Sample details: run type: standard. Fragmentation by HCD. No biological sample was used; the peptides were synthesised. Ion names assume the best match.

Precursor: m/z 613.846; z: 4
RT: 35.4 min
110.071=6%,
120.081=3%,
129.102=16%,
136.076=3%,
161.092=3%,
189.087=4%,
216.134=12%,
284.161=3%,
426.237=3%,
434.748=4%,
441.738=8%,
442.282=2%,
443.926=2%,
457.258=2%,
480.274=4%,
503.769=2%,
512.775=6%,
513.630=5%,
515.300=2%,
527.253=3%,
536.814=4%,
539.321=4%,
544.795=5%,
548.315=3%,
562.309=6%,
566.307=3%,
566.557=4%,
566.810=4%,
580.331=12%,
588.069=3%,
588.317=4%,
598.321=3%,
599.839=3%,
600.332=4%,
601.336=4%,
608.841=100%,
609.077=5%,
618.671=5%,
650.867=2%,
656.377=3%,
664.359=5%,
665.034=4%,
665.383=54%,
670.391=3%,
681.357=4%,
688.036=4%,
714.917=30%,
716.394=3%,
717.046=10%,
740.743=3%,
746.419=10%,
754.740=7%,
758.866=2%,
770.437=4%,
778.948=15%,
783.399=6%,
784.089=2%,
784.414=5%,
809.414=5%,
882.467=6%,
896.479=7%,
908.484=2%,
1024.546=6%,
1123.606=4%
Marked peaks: y1-H2O = 129.102 | b2 = 216.134 | y13³⁺ = 443.926 | y9²⁺ = 480.274 | b10-H2O²⁺ = 503.769 | b10²⁺ = 512.775 | y10²⁺ = 536.814 | b11²⁺ = 562.309 | y11²⁺ = 580.331 | y12-H2O²⁺ = 599.839 | y12-NH3²⁺ = 600.332 | y12²⁺ = 608.841 | y13-H2O²⁺ = 656.377 | y13²⁺ = 665.383 | y14²⁺ = 714.917 | y22³⁺ = 746.419 | y15-NH3²⁺ = 770.437 | y15²⁺ = 778.948 | b8 = 783.399 | b9 = 896.479 | b10 = 1024.546 | b11 = 1123.606
Assignment: SKPGVQEGIQVLGSLSASSRARPK
Match confidence: fairly high, 90%
Not ruled out: nothing close
Modified residues: none
Molecular formula: C104H182N34O34
Cleavages seen: 9 of 23
Neutral mass: 2451.355 Da
Residues the ladder does not order: S1-K2, P3-G8, S16-K24